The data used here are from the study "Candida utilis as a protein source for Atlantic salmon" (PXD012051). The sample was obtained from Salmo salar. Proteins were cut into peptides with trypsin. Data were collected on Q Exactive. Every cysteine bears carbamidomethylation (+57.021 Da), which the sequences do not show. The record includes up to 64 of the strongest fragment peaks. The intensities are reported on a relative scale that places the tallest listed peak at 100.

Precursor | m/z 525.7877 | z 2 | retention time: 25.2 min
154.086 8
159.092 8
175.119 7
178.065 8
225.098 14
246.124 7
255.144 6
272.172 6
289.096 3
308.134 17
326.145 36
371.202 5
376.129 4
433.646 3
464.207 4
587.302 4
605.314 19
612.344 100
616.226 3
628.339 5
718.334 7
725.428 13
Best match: TSHIPSGVPR, highly likely
PTMs: none
Elemental formula: C45H75N15O14
Mass error: -0.9 ppm
Intensity explained: 69%
Termini: one end was not made by the enzyme
Order not shown by the fragments: T1-H3, P5-V8
Peak identities:
175.119	y1
225.098	int(SH)
255.144	y2-NH3
272.172	y2
308.134	b3-H2O
326.145	b3
612.344	y6
725.428	y7